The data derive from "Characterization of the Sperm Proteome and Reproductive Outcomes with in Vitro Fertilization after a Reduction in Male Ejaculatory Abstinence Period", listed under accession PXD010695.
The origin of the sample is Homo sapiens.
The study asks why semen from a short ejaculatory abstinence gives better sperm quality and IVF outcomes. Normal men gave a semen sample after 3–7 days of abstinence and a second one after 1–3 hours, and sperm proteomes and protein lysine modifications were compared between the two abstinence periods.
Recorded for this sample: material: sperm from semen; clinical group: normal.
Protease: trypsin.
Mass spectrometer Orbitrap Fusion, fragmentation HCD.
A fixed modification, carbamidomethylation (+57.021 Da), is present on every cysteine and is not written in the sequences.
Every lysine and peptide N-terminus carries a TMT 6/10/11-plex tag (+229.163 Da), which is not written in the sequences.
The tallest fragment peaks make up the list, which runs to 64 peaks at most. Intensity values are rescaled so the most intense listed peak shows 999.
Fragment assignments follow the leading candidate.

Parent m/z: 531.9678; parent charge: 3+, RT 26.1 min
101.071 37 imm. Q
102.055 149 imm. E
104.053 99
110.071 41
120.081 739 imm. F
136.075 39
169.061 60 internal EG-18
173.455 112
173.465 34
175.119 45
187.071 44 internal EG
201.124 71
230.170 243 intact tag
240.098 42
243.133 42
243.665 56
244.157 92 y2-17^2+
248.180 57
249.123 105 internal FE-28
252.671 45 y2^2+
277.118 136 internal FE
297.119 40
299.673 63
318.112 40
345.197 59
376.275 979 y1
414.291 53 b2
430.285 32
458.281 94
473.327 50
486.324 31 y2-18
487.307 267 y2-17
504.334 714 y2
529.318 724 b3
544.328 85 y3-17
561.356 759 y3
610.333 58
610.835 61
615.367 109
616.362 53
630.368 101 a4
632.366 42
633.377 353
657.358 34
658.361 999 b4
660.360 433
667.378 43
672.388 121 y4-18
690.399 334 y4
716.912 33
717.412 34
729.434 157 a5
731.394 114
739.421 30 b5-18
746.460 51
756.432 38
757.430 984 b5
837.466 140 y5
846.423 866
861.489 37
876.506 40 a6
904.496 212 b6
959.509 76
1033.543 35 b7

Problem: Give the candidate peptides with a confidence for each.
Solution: AIDEVFEGQK
Match confidence: very strong

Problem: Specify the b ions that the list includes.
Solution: b2, b3, b4, b5, b6 and b7.

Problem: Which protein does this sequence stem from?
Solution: Ciliary microtubule inner protein 4 (CIMIP4, O43247), residues 167 to 176.